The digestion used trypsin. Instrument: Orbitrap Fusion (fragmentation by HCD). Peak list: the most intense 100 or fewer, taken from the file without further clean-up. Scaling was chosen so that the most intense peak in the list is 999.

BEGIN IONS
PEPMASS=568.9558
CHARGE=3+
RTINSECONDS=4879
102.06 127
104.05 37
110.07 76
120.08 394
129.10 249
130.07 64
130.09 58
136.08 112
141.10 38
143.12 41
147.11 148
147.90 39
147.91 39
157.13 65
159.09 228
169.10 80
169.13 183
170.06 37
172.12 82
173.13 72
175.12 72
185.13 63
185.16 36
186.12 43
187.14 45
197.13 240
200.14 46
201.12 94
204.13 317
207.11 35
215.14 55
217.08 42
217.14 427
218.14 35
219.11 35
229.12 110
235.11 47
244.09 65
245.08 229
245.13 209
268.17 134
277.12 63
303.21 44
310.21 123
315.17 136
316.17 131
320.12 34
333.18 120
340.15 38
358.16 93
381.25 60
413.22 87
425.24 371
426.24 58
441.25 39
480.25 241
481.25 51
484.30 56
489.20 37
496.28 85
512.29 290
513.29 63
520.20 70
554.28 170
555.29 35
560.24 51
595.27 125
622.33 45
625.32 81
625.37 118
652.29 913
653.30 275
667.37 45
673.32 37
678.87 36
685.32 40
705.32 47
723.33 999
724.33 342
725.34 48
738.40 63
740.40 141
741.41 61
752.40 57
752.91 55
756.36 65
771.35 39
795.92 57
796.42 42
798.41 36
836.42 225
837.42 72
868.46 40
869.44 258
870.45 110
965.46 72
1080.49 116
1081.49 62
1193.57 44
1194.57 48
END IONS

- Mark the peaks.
  y1 +K at 147.11, y2 +G at 204.13, y3 +E at 333.18, y4 +F at 480.25, y5 +D at 595.27, y6 +G at 652.29, y7 +A at 723.33, y8 +L at 836.42, y9 +E at 965.46, y10 +D at 1080.49, y11 +I at 1193.57, b2 +MI at 245.13, b4 +AP at 413.22, b5 +V at 512.29, b6 +I at 625.37, b7 +D at 740.40, b8 +E at 869.44, y1-H2O at 129.10, y1-NH3 at 130.09, y2-H2O at 186.12, y3-H2O at 315.17, y7-H2O at 705.32, a2 at 217.14, a5 at 484.30, int. AP-CO at 141.10, int. IA-CO at 157.13, int. AP at 169.10, int. PV-CO at 169.13, int. IA at 185.13, int. PV at 197.13, int. ID-CO at 201.12, int. DE-CO at 217.08, int. ID at 229.12, int. AGD at 244.09, int. DE at 245.08, int. APV at 268.17, int. FE at 277.12, int. PVI at 310.21, int. GDF at 320.12, int. IDE-H2O at 340.15, int. IDE at 358.16, int. IAPV at 381.25, int. PVID at 425.24, int. PVIDE at 554.28, int. PVIDEL at 667.37, immonium E at 102.06, immonium M at 104.05, immonium F at 120.08, a2 isotope at 218.14, int. PVID isotope at 426.24, y4 isotope at 481.25, b5 isotope at 513.29, int. PVIDE isotope at 555.29, y6 isotope at 653.30, y7 isotope at 724.33, y7 2nd isotope at 725.34, b7 isotope at 741.41, y8 isotope at 837.42, b8 isotope at 870.45, y10 isotope at 1081.49, y11 isotope at 1194.57

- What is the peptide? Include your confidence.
  MIAPVIDELAGDFEGK
Confidence: 99%

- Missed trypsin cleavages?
  None present.

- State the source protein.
  Thioredoxin (trx, A0AA86AJ72, Sulfurospirillum multivorans), residues 35 to 50.